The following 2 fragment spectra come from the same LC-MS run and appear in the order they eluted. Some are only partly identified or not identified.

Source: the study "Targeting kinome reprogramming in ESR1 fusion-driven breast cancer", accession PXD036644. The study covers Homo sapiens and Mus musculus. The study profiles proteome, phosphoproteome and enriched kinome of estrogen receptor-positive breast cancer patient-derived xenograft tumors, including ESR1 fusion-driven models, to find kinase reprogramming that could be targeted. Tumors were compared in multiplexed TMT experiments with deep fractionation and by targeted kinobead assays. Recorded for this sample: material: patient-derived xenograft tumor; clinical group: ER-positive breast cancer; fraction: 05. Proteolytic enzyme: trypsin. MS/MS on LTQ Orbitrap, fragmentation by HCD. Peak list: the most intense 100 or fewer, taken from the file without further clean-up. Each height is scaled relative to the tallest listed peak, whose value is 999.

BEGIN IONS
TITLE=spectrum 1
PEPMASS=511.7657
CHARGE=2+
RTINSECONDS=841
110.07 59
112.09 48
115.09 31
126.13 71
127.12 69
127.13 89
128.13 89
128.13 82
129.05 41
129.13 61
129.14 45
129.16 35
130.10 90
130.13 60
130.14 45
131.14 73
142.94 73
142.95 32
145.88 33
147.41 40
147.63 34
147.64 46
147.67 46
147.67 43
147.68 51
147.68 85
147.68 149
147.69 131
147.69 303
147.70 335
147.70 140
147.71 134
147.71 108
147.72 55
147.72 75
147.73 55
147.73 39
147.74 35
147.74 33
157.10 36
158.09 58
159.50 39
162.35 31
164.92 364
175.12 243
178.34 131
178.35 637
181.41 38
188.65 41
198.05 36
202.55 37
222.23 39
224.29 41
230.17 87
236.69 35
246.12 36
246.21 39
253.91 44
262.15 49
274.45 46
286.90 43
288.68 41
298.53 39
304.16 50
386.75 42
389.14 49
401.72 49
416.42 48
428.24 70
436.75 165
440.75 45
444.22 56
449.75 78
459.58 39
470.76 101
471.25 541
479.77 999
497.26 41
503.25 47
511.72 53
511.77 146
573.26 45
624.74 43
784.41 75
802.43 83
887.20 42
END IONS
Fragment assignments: none
Interpretation: no confident match
Observed mass: 1021.517 Da

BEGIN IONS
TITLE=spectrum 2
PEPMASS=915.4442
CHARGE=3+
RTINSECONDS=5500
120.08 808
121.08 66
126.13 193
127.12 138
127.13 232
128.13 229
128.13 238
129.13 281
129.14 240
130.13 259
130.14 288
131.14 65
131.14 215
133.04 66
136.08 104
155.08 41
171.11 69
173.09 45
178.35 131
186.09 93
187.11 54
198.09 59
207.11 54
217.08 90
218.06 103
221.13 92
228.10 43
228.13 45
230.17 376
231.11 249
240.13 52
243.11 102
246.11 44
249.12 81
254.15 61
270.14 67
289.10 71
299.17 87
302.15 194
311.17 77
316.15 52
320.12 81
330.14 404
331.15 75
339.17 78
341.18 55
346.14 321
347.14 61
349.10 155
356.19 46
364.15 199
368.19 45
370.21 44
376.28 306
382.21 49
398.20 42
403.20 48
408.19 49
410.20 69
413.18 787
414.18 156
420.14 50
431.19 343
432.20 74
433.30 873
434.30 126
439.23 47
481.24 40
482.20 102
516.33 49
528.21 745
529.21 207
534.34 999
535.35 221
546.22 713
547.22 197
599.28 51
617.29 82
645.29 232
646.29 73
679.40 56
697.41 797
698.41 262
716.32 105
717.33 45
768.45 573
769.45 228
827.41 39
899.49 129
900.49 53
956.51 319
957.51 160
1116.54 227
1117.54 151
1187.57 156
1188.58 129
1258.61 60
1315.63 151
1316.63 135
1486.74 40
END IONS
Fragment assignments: none
Interpretation: none found
Observed mass: 2743.311 Da